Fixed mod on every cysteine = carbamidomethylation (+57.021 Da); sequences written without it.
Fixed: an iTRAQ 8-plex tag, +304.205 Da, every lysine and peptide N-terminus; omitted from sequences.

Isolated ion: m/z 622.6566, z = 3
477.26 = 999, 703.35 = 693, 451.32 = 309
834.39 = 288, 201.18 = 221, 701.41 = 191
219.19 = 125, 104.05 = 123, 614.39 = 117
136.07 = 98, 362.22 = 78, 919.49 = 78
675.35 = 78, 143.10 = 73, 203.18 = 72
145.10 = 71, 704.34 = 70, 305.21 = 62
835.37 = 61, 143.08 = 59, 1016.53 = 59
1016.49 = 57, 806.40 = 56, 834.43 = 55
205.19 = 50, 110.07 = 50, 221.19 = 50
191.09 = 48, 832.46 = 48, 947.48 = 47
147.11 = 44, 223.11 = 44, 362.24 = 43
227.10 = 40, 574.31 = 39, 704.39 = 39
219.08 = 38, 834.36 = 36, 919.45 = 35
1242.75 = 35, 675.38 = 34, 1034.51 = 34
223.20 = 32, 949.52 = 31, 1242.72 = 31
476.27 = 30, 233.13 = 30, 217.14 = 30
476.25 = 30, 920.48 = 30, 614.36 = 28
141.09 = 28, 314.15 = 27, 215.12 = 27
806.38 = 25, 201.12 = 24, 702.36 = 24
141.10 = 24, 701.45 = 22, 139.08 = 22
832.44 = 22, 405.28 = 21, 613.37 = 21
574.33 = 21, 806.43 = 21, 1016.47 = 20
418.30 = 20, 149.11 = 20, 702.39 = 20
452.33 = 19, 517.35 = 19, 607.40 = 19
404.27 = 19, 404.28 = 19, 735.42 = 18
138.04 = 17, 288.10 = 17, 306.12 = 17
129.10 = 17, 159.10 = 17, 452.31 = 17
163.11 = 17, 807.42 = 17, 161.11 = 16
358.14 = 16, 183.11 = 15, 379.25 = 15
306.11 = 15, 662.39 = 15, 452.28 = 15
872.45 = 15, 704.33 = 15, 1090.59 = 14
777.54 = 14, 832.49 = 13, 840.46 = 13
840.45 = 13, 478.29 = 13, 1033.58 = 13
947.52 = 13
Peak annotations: 451.32 is y1 +K, 614.39 is y2 +Y, 701.41 is y3 +S, 832.46 is y4 +M, 919.49 is y5 +S, 477.26 is b2 +GD, 574.31 is b3 +P, 703.35 is b4 +E, 834.39 is b5 +M, 947.48 is b6 +I, 1034.51 is b7 +S, 1016.49 is b7-H2O, 806.40 is a5, 183.11 is int(IS-H2O), 191.09 is int(SM-CO), 201.12 is int(IS), 219.08 is int(SM), 227.10 is int(PE), 358.14 is int(PEM), 104.05 is immonium M, 136.07 is immonium Y, 305.21 is cleaved tag
First choice: GDPEMISMSYK
ID confidence: firm, 99%
Formula: C67[13C]14H132N18[15N]2O25S2
Intensity explained: 57%
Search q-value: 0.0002
Neutral mass: 1864.948 Da
Order taken from the database: G1-D2

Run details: The biological source of the sample is Arachis hypogaea. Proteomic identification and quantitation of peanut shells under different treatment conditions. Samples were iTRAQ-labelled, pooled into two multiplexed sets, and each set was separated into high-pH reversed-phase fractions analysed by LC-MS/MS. The sample: run type: fraction series; material: shell; extract: high-pH reversed-phase peptide fraction; itraq channels: mixed treatment conditions. Protease used: trypsin. Data were collected on TripleTOF 5600.